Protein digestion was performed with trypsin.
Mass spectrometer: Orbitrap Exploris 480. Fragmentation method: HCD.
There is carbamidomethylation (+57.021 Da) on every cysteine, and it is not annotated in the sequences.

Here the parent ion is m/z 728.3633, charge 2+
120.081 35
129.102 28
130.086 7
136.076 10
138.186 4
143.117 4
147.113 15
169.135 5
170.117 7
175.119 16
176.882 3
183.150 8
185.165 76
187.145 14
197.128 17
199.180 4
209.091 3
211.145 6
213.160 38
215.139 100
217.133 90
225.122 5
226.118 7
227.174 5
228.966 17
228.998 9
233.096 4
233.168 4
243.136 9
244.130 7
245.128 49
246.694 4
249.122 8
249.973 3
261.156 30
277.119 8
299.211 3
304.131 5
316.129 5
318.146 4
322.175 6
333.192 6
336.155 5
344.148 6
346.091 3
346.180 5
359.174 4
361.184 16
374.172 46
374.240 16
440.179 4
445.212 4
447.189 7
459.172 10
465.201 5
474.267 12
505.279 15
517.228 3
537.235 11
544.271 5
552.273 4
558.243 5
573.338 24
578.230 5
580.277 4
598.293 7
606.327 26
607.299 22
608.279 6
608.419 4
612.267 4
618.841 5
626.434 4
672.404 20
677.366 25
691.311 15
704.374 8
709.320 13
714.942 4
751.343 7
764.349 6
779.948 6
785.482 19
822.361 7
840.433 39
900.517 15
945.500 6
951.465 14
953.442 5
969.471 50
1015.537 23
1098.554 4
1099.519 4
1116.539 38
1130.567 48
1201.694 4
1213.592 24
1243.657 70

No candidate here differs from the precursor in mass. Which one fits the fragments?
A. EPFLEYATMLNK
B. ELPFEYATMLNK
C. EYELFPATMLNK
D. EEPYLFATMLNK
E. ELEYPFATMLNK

Answer B: ELPFEYATMLNK. Series b and y, matched ions: 10 for A, 12 for B, 7 for C, 7 for D and 10 for E.

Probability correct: 0.99
Interpreted peaks:
147.113 → y(1) +K
261.156 → y(2) +N
374.240 → y(3) +L
505.279 → y(4) +M
606.327 → y(5) +T
677.366 → y(6) +A
840.433 → y(7) +Y
969.471 → y(8) +E
1116.539 → y(9) +F
1213.592 → y(10) +P
607.299 → y(10)^2+
243.136 → b(2) +EL
129.102 → y(1)-H2O
130.086 → y(1)-NH3
244.130 → y(2)-NH3
1099.519 → y(9)-NH3
225.122 → b(2)-H2O
322.175 → b(3)-H2O
215.139 → a(2)
304.131 → int ATM
318.146 → int YAT-H2O
336.155 → int YAT
346.180 → int TML
359.174 → int MLN
374.172 → int PFE
440.179 → int FEY
465.201 → int EYAT
537.235 → int PFEY
709.320 → int PFEYAT
120.081 → imm F
136.076 → imm Y
Apparently also in the isolation window: VILDDDLVVIGER (2+, m/z 728.41): y(1) 175.119, b(2) 213.160, y(3) 361.184, y(4) 474.267, y(5) 573.338, y(6) 672.404, y(8) 900.517, y(9) 1015.537, y(10) 1130.567, y(11) 1243.657